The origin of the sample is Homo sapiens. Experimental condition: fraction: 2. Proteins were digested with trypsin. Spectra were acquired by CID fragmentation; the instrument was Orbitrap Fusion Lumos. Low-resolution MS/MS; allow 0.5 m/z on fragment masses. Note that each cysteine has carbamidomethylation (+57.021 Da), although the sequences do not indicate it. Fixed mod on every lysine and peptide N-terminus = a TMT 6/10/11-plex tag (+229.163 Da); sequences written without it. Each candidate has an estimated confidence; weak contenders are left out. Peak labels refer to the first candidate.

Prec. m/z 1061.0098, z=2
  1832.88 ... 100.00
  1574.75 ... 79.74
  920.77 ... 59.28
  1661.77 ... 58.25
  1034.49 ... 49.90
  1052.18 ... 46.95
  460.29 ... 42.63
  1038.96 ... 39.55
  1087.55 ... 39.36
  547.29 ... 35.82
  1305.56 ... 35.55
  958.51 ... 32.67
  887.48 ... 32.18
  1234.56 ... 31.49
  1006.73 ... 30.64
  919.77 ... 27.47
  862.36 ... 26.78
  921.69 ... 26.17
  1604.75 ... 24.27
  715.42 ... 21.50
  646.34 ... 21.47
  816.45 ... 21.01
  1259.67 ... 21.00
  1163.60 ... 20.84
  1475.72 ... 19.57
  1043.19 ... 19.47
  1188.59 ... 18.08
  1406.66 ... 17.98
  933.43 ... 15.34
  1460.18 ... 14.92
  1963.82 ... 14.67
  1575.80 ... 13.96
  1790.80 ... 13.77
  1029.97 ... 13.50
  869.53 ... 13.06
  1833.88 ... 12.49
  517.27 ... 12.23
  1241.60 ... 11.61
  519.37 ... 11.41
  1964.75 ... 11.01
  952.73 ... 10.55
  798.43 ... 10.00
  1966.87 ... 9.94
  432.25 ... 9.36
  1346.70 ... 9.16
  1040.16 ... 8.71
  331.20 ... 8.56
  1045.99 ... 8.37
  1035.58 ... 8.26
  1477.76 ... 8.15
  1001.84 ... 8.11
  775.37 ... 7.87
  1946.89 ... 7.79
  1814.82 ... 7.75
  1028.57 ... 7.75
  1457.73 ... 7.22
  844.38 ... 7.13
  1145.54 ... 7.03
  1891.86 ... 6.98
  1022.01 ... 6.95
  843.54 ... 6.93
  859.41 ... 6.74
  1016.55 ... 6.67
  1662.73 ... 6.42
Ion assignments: 517.27 = y4+; 646.34 = y5+; 775.37 = y6+; 862.36 = y7+; 933.43 = y8+; 1034.49 = y9+; 1163.60 = y10+; 1234.56 = y11+; 1305.56 = y12+; 1406.66 = y13+; 1477.76 = y14+; 1574.75 = y15+; 1661.77 = y16+; 1790.80 = y17+; 331.20 = b1+; 460.29 = b2+; 547.29 = b3+; 715.42 = b5+; 816.45 = b6+; 887.48 = b7+; 958.51 = b8+; 1087.55 = b9+; 1188.59 = b10+; 1259.67 = b11+; 1346.70 = b12+; 1475.72 = b13+; 1604.75 = b14+; 1832.88 = b16+; 1946.89 = b17+; 844.38 = y7-H2O+; 1016.55 = y9-H2O+; 1145.54 = y10-H2O+; 798.43 = b6-H2O+; 869.53 = b7-H2O+; 1241.60 = b11-H2O+; 1457.73 = b13-H2O+; 1814.82 = b16-H2O+; 432.25 = a2+; 519.37 = a3+; 859.41 = a7+; 1052.18 = prec-H2O++; 1035.58 = y9+ M+1; 1575.80 = y15+ M+1; 1662.73 = y16+ M+1; 1833.88 = b16+ M+1
Best match: TESPATAAETASEELDNR [secure]
Modifications: only the fixed ones
Formula: C83[13C]4H142N23[15N]O37
Error: -1.0 ppm
Matched intensity: 75%
Species: Homo sapiens
Observed mass: 2120.005 Da